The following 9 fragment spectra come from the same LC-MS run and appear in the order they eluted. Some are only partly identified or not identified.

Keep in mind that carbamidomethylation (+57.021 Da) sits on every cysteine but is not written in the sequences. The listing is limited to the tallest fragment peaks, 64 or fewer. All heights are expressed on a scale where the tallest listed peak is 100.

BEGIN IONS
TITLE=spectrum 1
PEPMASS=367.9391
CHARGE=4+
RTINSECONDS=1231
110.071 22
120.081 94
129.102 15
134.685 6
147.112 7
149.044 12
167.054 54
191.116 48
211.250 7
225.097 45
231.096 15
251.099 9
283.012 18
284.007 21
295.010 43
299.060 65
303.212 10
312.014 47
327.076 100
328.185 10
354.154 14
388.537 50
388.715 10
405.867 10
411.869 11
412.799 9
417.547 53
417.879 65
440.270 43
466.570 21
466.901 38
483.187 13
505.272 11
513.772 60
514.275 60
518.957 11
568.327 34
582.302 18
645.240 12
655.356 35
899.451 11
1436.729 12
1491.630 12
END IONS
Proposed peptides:
1) AFSHGSNLSQHRK	99%
Mods: none; Calculated mass: 1467.7331 Da; Precursor neutral mass: 1467.727 Da; Stretches of unproven order: G5-L8
Peak annotations: 147.11 (y1); 303.21 (y2); 440.27 (y3); 568.33 (y4); 655.36 (y5); 328.19 (y5²⁺); 513.77 (y9²⁺); 582.30 (y10²⁺); 388.54 (y10³⁺); 417.55 (y11³⁺); 466.57 (y12³⁺); 129.10 (y1-H2O); 191.12 (a2); 225.10 (internal SH); 110.07 (immonium H); 120.08 (immonium F); 417.88 (y11³⁺ 13C); 514.28 (y9²⁺ 13C)

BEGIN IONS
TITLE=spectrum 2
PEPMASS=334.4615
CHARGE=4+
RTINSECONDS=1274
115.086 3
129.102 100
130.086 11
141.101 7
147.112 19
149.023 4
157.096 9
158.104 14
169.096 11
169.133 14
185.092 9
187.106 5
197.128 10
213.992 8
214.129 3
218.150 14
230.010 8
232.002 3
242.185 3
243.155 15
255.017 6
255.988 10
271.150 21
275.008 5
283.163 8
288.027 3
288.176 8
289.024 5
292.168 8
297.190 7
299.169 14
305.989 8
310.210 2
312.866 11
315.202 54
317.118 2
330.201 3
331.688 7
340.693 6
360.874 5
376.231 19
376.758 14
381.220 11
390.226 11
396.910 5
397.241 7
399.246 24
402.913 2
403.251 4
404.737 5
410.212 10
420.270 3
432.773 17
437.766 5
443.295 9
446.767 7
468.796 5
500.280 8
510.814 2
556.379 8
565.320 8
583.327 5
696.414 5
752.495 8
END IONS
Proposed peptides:
1) RGGKPSPVLKPAK	99%
Mods: none; Calculated mass: 1333.8194 Da; Organism: Homo sapiens; Precursor neutral mass: 1333.817 Da; Stretches of unproven order: R1-G2
Peak annotations: 147.11 (y1); 218.15 (y2); 315.20 (y3); 158.10 (y3²⁺); 443.30 (y4); 556.38 (y5); 752.50 (y7); 376.76 (y7²⁺); 420.27 (y8²⁺); 468.80 (y9²⁺); 312.87 (y9³⁺); 214.13 (b2); 271.15 (b3); 399.25 (b4); 583.33 (b6); 292.17 (b6²⁺); 340.69 (b7²⁺); 390.23 (b8²⁺); 446.77 (b9²⁺); 510.81 (b10²⁺); 396.91 (b12³⁺); 129.10 (y1-H2O); 130.09 (y1-NH3); 297.19 (y3-H2O); 565.32 (b6-H2O); 283.16 (b6-H2O²⁺); 331.69 (b7-H2O²⁺); 381.22 (b8-H2O²⁺); 437.77 (b9-H2O²⁺); 243.16 (a3); 330.20 (prec-NH3⁴⁺); 141.10 (internal PA-CO); 157.10 (internal PS-CO); 169.10 (internal PA); 169.13 (internal PV-CO); 185.09 (internal PS); 197.13 (internal PV); 242.19 (internal LK); 310.21 (internal PVL); 397.24 (internal SPVL)

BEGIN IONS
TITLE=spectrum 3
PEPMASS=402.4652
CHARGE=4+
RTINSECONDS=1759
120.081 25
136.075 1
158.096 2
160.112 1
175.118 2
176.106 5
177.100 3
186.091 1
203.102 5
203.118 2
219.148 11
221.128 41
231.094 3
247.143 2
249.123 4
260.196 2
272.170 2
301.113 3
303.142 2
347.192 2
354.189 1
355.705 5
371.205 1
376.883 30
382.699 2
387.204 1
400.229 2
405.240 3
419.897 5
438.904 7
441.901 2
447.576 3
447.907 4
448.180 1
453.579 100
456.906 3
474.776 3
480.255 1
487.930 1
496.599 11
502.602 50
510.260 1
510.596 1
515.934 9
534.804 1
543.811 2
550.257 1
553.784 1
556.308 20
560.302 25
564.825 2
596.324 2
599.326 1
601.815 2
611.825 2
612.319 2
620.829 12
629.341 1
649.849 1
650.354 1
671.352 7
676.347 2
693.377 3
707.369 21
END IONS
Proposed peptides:
1) TFTEYRVPGRQPR	99%
Mods: none; Calculated mass: 1605.8376 Da; Organism: Homo sapiens; Precursor neutral mass: 1605.832 Da; Stretches of unproven order: Y5-R6, P8-R10
Peak annotations: 175.12 (y1); 272.17 (y2); 400.23 (y3); 355.71 (y6²⁺); 405.24 (y7²⁺); 564.83 (y9²⁺); 376.88 (y9³⁺); 629.34 (y10²⁺); 419.90 (y10³⁺); 453.58 (y11³⁺); 502.60 (y12³⁺); 249.12 (b2); 596.32 (y5-NH3); 693.38 (y6-NH3); 347.19 (y6-NH3²⁺); 474.78 (y8-NH3²⁺); 556.31 (y9-NH3²⁺); 620.83 (y10-NH3²⁺); 671.35 (y11-NH3²⁺); 221.13 (a2); 550.26 (internal TEYR); 120.08 (immonium F); 136.08 (immonium Y)

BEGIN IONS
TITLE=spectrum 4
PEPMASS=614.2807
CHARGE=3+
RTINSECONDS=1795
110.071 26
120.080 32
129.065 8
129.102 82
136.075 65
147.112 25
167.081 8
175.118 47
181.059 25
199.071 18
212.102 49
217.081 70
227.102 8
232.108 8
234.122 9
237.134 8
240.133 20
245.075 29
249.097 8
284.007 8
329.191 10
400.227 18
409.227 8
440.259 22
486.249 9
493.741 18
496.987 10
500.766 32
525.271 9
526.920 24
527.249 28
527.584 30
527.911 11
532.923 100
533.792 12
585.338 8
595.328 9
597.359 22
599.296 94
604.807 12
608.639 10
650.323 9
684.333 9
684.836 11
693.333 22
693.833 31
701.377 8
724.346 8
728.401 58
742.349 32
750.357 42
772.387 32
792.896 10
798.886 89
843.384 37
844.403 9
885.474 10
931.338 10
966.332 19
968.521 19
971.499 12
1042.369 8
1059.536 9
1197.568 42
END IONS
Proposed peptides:
1) DEPNSTPEKTEQFYR	99%
Mods: none; Calculated mass: 1839.8275 Da; Organism: Homo sapiens; Precursor neutral mass: 1839.820 Da; Stretches of unproven order: D1-E2, S5-T6, P7-E8, E11-Y14
Peak annotations: 175.12 (y1); 742.35 (y5); 843.38 (y6); 971.50 (y7); 486.25 (y7²⁺); 1197.57 (y9); 599.30 (y9²⁺); 693.33 (y11²⁺); 750.36 (y12²⁺); 798.89 (y13²⁺); 532.92 (y13³⁺); 245.08 (b2); 724.35 (y5-H2O); 684.33 (y11-H2O²⁺); 684.84 (y11-NH3²⁺); 217.08 (a2); 212.10 (internal PN); 227.10 (internal EP); 120.08 (immonium F); 136.08 (immonium Y); 693.83 (y11²⁺ 13C)

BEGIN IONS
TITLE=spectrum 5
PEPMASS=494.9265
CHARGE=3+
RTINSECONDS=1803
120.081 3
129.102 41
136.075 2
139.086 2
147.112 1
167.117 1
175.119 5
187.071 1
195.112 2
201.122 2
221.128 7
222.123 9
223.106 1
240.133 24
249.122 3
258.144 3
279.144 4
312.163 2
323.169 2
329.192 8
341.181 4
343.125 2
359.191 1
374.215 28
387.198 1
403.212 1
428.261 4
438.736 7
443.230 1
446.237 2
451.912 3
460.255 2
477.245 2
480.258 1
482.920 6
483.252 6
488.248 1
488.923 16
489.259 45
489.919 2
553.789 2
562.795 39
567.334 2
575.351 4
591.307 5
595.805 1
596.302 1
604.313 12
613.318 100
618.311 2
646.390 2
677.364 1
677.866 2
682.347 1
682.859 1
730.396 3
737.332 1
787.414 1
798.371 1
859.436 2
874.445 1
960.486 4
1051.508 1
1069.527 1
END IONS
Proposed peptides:
1) EKTFTEYRVPGR	99%
Mods: none; Calculated mass: 1481.7627 Da; Organism: Homo sapiens; Precursor neutral mass: 1481.758 Da; Stretches of unproven order: Y7-R8, P10-G11
Peak annotations: 175.12 (y1); 329.19 (y3); 428.26 (y4); 374.22 (y6²⁺); 438.74 (y7²⁺); 489.26 (y8²⁺); 562.80 (y9²⁺); 613.32 (y10²⁺); 677.36 (y11²⁺); 451.91 (y11³⁺); 258.14 (b2); 359.19 (b3); 312.16 (y3-NH3); 567.33 (y5-NH3); 730.40 (y6-NH3); 859.44 (y7-NH3); 960.49 (y8-NH3); 480.26 (y8-H2O²⁺); 553.79 (y9-H2O²⁺); 604.31 (y10-H2O²⁺); 240.13 (b2-H2O); 341.18 (b3-H2O); 488.25 (b4-H2O); 488.92 (prec-H2O³⁺); 221.13 (internal TF-CO); 249.12 (internal TF); 120.08 (immonium F); 136.08 (immonium Y); 677.87 (y11²⁺ 13C)

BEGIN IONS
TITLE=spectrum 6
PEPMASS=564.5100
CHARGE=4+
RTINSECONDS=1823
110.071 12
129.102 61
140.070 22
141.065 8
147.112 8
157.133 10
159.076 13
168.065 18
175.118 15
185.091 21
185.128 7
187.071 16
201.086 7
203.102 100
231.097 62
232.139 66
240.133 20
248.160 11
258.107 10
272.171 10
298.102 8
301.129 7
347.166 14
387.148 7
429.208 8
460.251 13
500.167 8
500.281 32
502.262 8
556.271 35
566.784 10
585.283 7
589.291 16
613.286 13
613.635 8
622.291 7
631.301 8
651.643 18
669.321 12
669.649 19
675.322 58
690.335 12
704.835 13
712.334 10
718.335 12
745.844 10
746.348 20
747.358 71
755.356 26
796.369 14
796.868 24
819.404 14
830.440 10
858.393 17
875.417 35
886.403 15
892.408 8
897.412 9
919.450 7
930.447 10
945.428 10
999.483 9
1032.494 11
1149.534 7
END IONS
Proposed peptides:
1) TEADAEKTFEEKQGTEIDGR via the M+1 peak	90%
Mods: none; Calculated mass: 2253.0397 Da; Organism: Homo sapiens; Precursor neutral mass: 2254.011 Da (M+1 peak); Stretches of unproven order: A5-E6
Peak annotations: 175.12 (y1); 232.14 (y2); 347.17 (y3); 460.25 (y4); 589.29 (y5); 690.34 (y6); 747.36 (y7); 875.42 (y8); 502.26 (y9²⁺); 566.78 (y10²⁺); 631.30 (y11²⁺); 704.84 (y12²⁺); 755.36 (y13²⁺); 819.40 (y14²⁺); 919.45 (y16²⁺); 651.64 (y17³⁺); 675.32 (y18³⁺); 718.34 (y19³⁺); 231.10 (b2); 858.39 (y8-NH3); 429.21 (y8-H2O²⁺); 622.29 (y11-H2O²⁺); 746.35 (y13-H2O²⁺); 203.10 (a2); 141.07 (internal GT-H2O); 159.08 (internal GT); 187.07 (internal AD); 201.09 (internal EA); 258.11 (internal ADA); 387.15 (internal EADA)

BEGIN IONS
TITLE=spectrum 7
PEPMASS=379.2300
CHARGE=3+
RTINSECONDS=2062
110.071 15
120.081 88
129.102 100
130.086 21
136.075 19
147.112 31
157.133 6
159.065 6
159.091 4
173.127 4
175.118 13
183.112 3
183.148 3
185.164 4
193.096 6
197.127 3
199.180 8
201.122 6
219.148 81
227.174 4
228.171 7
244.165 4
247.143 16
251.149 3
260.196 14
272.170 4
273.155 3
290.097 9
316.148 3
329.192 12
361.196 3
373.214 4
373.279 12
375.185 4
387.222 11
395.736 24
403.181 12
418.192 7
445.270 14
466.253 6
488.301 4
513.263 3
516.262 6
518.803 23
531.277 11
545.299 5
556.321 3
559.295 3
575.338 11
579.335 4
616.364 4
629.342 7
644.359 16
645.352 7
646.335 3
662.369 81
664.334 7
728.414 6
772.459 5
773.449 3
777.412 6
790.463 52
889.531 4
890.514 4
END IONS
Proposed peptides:
1) VFVKSSDLLK	90%
Mods: none; Calculated mass: 1134.6649 Da; Precursor neutral mass: 1134.668 Da; Stretches of unproven order: none
Peak annotations: 147.11 (y1); 260.20 (y2); 373.28 (y3); 488.30 (y4); 575.34 (y5); 662.37 (y6); 790.46 (y7); 395.74 (y7²⁺); 889.53 (y8); 445.27 (y8²⁺); 518.80 (y9²⁺); 247.14 (b2); 129.10 (y1-H2O); 130.09 (y1-NH3); 644.36 (y6-H2O); 772.46 (y7-H2O); 387.22 (y7-NH3²⁺); 272.17 (b5-H2O²⁺); 219.15 (a2); 199.18 (internal LL-CO); 227.17 (internal LL); 228.17 (internal VK); 290.10 (internal SSD); 316.15 (internal SDL); 403.18 (internal SSDL); 418.19 (internal KSSD); 120.08 (immonium F)

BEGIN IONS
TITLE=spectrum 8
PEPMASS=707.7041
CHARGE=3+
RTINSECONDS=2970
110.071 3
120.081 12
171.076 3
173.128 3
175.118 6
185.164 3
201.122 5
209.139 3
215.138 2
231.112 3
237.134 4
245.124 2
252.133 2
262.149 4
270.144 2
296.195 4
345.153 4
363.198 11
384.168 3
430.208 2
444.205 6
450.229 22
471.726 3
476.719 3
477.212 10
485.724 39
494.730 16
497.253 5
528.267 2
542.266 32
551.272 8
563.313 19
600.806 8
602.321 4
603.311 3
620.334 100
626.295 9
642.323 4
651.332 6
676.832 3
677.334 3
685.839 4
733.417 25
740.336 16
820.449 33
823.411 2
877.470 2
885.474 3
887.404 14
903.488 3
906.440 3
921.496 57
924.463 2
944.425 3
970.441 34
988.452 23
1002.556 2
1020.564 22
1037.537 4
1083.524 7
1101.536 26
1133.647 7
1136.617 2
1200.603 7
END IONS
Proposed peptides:
1) HVM[Oxidation]LENFTLVTSLGLSTSR	99%
Mods: oxidation on M3; Calculated mass: 2120.0936 Da; Organism: Homo sapiens; Precursor neutral mass: 2120.090 Da; Stretches of unproven order: H1-V2
Peak annotations: 175.12 (y1); 262.15 (y2); 363.20 (y3); 450.23 (y4); 563.31 (y5); 620.33 (y6); 733.42 (y7); 820.45 (y8); 921.50 (y9); 1020.56 (y10); 1133.65 (y11); 237.13 (b2); 384.17 (b3); 497.25 (b4); 626.30 (b5); 740.34 (b6); 887.40 (b7); 444.21 (b7²⁺); 988.45 (b8); 494.73 (b8²⁺); 1101.54 (b9); 551.27 (b9²⁺); 1200.60 (b10); 600.81 (b10²⁺); 651.33 (b11²⁺); 245.12 (y2-NH3); 602.32 (y6-H2O); 603.31 (y6-NH3); 903.49 (y9-H2O); 1002.56 (y10-H2O); 823.41 (b7-CH4SO); 970.44 (b8-H2O); 485.72 (b8-H2O²⁺); 1037.54 (b9-CH4SO); 1083.52 (b9-H2O); 542.27 (b9-H2O²⁺); 642.32 (b11-H2O²⁺); 685.84 (b12-H2O²⁺); 209.14 (a2); 173.13 (internal VT-CO); 201.12 (internal VT); 215.14 (internal TL); 110.07 (immonium H); 120.08 (immonium F)

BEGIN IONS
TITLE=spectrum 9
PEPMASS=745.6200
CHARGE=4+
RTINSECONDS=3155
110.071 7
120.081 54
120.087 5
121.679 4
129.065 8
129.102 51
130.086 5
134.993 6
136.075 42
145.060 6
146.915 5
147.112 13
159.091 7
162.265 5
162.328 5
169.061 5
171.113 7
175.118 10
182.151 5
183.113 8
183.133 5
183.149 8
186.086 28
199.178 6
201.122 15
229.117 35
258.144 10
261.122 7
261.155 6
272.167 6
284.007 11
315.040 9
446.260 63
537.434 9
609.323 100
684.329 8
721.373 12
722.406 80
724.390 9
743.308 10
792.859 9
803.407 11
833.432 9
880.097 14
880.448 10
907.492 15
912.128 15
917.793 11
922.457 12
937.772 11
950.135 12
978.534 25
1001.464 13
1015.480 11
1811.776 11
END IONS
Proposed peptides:
1) LDIFKDFQEETVKDYEAGQLYGLEK via the M+1 peak	75%
2) LDIFKDFQ[Deamidated]EETVKDYEAGQLYGLEK	15%
Deamidation and a 13C precursor both add about 1 Da.
Organism: Homo sapiens; Precursor neutral mass: 2978.451 Da (M+1 peak)
Peak annotations for the first candidate: 147.11 (y1); 446.26 (y4); 609.32 (y5); 722.41 (y6); 907.49 (y8); 229.12 (b2); 129.10 (y1-H2O); 130.09 (y1-NH3); 258.14 (y2-H2O); 833.43 (y7-NH3); 684.33 (y12-H2O²⁺); 201.12 (a2); 129.07 (internal AG); 171.11 (internal GL); 186.09 (internal GQ); 120.08 (immonium F); 136.08 (immonium Y)

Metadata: The sample comes from Homo sapiens. The proteins were cleaved with trypsin. MS2 fragmentation method: HCD.